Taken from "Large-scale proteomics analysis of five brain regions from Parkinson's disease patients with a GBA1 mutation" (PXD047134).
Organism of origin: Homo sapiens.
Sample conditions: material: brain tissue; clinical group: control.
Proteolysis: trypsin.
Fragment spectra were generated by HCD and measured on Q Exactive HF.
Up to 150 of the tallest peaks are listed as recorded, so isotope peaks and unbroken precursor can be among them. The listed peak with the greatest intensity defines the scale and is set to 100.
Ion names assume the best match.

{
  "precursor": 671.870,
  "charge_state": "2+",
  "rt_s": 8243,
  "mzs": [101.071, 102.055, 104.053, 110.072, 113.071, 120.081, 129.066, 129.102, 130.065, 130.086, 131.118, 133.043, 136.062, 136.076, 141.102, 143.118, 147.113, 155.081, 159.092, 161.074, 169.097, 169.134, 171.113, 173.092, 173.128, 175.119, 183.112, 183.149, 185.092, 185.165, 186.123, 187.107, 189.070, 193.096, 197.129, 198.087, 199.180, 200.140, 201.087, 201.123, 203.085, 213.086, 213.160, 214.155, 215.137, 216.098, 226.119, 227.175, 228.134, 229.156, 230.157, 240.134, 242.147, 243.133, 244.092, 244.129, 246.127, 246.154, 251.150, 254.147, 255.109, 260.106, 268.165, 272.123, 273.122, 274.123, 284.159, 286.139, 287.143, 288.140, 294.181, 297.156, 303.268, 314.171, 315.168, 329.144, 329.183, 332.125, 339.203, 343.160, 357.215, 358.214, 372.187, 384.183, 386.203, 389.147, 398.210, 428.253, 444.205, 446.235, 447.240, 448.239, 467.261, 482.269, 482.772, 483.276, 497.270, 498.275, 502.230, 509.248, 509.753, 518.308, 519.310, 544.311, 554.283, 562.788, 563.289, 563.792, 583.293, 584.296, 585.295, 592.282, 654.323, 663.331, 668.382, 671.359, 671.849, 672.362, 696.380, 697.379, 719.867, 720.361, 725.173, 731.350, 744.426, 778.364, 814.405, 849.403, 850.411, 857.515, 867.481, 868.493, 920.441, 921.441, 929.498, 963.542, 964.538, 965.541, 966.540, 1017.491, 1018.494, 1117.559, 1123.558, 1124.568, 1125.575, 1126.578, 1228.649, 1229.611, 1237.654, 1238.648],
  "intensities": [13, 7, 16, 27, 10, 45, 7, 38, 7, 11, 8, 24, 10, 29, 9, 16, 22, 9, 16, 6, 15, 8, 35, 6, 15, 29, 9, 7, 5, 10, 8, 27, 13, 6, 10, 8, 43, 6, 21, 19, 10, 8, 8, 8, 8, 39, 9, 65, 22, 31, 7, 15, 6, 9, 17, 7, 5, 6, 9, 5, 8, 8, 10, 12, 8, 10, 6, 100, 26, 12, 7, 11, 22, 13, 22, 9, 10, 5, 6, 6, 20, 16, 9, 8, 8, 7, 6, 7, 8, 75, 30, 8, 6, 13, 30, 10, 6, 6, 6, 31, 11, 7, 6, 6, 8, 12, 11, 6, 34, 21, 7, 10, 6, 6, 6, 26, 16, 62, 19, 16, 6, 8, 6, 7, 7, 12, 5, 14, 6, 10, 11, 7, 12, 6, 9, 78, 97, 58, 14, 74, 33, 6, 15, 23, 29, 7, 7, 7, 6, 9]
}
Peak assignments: y1 +R at 175.119, y5 at 592.282, y6 +W at 778.364, y7 +A at 849.403, y8 +A at 920.441, y9 +P at 1017.491, y9^2 at 509.248, b2 +IL at 227.175, a2 at 199.180, C(cam) immonium at 133.043, W immonium at 159.092, y9^2+i at 509.753, y7+i at 850.411, y8+i at 921.441, y9+i at 1018.494
Proposed peptide: ILVPAAWC[Carbamidomethyl]TVGR
Confidence: 0.99
Modifications: carbamidomethylation on C8
Chemical formula: C61H99N17O15S
Theoretical neutral mass: 1341.7227 Da
Explained intensity: 16%
Bonds covered: 7 of 11
From protein: N-terminal EF-hand calcium-binding protein 2 (NECAB2, Q7Z6G3)
Residues: 374-385
Species: Homo sapiens
Observed mass: 1341.725 Da
Probably mixed in: LGDVGMAELC[Carbamidomethyl]PGLLHPSSR (3+, m/z 670.34): b2 at 171.113, b3 at 286.139, y4 at 446.235, y5 at 583.293, y6 at 696.380, y9 at 963.542